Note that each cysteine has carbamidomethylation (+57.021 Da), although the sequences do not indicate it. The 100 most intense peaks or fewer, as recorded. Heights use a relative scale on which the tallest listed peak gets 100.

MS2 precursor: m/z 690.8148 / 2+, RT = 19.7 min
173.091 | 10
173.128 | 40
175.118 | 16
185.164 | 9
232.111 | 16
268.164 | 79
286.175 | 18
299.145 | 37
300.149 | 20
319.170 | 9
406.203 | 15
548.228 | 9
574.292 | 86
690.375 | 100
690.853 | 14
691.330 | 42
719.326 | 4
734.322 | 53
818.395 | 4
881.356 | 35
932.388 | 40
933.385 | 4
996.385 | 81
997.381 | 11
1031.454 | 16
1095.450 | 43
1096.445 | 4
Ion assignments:
ion	m/z
b2	173.091
y1	175.118
b3-H2O	268.164
b3	286.175
y3	319.170
y4	406.203
y10²⁺	548.228
y6	574.292
y7	734.322
y8	881.356
y9-CH4SO	932.388
y9-CH4SO isotope	933.385
y9	996.385
y9 isotope	997.381
y10-CH4SO	1031.454
y10	1095.450
y10 isotope	1096.445
Likeliest peptide: ATIVDM[Oxidation]CPASSGR
Match confidence: 99%
Mods: oxidation on M6
Calculated mass: 1379.6173 Da
Explained intensity: 65%
Bond coverage: 9 of 12
Observed mass: 1379.615 Da
Specificity: one end was not made by the enzyme

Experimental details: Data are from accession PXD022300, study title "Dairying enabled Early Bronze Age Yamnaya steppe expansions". Recorded for this sample: organism: Homo sapiens; material: dental calculus (ancient). The sample was digested using trypsin. Spectra from Q Exactive HF.